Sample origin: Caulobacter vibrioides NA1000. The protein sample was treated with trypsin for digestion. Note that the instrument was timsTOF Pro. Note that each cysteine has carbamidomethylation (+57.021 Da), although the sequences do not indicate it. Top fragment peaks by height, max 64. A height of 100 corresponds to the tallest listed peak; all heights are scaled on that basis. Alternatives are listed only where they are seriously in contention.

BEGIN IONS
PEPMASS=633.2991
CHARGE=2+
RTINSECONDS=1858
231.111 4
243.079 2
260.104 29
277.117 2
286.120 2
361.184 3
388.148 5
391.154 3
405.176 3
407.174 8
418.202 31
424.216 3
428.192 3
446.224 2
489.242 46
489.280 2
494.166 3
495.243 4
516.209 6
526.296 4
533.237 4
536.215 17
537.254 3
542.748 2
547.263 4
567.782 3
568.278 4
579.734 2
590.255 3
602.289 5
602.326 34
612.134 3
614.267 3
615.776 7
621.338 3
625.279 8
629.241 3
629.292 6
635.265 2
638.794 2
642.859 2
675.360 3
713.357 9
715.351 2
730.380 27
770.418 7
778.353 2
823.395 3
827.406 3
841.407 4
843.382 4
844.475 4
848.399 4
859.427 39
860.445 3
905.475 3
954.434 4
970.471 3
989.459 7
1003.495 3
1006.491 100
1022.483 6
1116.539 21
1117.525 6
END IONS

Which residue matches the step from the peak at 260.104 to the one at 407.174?
The step is 147.070; phenylalanine (F) has residue mass 147.068 and matches it.

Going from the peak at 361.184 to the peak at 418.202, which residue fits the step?
For a gap of 57.018, the match is glycine (G), with residue mass 57.021.

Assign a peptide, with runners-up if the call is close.
MQFEQLAGGER (0.99)

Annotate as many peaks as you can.
- 361.184: y_3
- 418.202: y_4
- 489.242: y_5
- 602.326: y_6
- 730.380: y_7
- 859.427: y_8
- 1006.491: y_9
- 567.782: y_10²⁺
- 260.104: b_2
- 407.174: b_3
- 536.215: b_4
- 848.399: b_7
- 713.357: y_7-NH3
- 841.407: y_8-H2O
- 989.459: y_9-NH3
- 495.243: y_9-NH3²⁺
- 1116.539: y_10-H2O
- 1117.525: y_10-NH3
- 243.079: b_2-NH3
- 277.117: internal FE
- 405.176: internal QFE
- 533.237: internal QFEQ
- 568.278: y_10²⁺+i

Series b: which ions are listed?
b2, b3, b4 and b7.

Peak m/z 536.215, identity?
The m/z 536.215 peak is b_4, meaning the first 4 residues (MQFE), charge 1+.

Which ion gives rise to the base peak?
Assignment for m/z 1006.491: y_9, i.e. the last 9 residues (FEQLAGGER), charge 1+.

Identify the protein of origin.
Alanine--tRNA ligase (alaS, Q9A5C1), residues 207 to 217.